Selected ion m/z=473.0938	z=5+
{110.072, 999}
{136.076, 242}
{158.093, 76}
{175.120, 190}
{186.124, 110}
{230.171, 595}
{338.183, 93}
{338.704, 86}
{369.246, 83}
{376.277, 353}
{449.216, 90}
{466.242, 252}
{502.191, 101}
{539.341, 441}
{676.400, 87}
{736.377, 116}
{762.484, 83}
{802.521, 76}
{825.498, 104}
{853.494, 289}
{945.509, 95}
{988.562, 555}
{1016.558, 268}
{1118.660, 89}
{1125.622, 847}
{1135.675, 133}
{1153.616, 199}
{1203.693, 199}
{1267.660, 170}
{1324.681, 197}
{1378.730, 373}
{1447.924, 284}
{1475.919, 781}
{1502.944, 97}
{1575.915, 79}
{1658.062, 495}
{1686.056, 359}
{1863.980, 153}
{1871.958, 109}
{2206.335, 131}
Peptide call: [+229.1629]-GTGK[+229.1629]STQK[+229.1629]PLHYK[+229.1629]
Match probability: 99%
Modifications: a TMT 6/10/11-plex tag on the N-terminus, a TMT 6/10/11-plex tag on K4, a TMT 6/10/11-plex tag on K8 and a TMT 6/10/11-plex tag on K13 | Theoretical neutral mass: 2360.4351 Da | Precursor error: -1.1 ppm | Share of listed intensity explained: 48% | Cleavages seen: 6 of 12 | Protein: Peptidyl-prolyl cis-trans isomerase G (PPIG, Q13427) | Location: 49-61 | Organism: Homo sapiens | Observed mass: 2360.433 Da | Residues whose order the peaks leave open: G1-K4, S5-Q7, P9-L10
Fragment assignments: 110.072: immonium H | 136.076: immonium Y | 230.171: whole tag | 338.704: y3(2+) | 376.277: y1 | 539.341: y2 | 676.400: y3 | 802.521: b4 | 1118.660: b7 | 1447.924: a8 | 1475.919: b8 | 1658.062: a10 | 1686.056: b10

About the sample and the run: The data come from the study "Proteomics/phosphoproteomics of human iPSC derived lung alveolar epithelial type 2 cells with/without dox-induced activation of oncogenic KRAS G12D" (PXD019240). The sample originates from Homo sapiens. The proteins underwent trypsin digestion. The instrument was Q Exactive HF-X. Multiply charged fragments may be listed at their singly charged m/z, since the data were charge-deconvoluted.